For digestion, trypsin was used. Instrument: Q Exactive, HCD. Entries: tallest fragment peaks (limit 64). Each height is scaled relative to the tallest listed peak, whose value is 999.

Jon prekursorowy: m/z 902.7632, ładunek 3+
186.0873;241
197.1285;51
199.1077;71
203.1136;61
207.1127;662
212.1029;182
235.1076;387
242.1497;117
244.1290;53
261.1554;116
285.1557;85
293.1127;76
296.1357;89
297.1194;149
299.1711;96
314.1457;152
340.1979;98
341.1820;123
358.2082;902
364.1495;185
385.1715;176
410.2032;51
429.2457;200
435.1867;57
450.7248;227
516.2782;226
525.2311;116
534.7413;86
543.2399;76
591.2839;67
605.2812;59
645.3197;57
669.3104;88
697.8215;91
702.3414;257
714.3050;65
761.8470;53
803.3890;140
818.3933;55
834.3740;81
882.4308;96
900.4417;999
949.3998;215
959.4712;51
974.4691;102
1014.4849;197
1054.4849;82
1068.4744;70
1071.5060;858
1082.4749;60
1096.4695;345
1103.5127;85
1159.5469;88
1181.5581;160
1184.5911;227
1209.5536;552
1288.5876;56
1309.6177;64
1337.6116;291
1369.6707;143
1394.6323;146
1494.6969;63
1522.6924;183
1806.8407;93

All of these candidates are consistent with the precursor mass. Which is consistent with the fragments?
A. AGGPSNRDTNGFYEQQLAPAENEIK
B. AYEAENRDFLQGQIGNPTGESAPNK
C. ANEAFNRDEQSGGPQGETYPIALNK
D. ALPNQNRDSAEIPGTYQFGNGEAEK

Best fit: B

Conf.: 0.99
Matched peaks: 186.0873 (internal QG); 199.1077 (internal PT); 207.1127 (a2); 212.1029 (internal NP); 235.1076 (b2); 242.1497 (internal LQ); 244.1290 (y2-NH3); 261.1554 (y2); 285.1557 (internal IGN); 293.1127 (internal YE); 299.1711 (internal LQG); 314.1457 (internal QGQ); 340.1979 (y3-H2O); 341.1820 (y3-NH3); 358.2082 (y3); 364.1495 (b3); 385.1715 (internal PTGE); 429.2457 (y4); 435.1867 (b4); 450.7248 (y9++); 516.2782 (y5); 543.2399 (internal PTGESA); 605.2812 (b10++); 645.3197 (y6); 669.3104 (b11++); 697.8215 (b12++); 702.3414 (y7); 761.8470 (b13++); 803.3890 (y8); 818.3933 (b14++); 834.3740 (b7); 882.4308 (y9-H2O); 900.4417 (y9); 949.3998 (b8); 1014.4849 (y10); 1054.4849 (y11-NH3); 1068.4744 (a9); 1071.5060 (y11); 1096.4695 (b9); 1181.5581 (a10); 1184.5911 (y12); 1209.5536 (b10); 1309.6177 (y24-NH3++); 1337.6116 (b11); 1369.6707 (y14); 1394.6323 (b12); 1494.6969 (a13); 1522.6924 (b13); 1806.8407 (b16)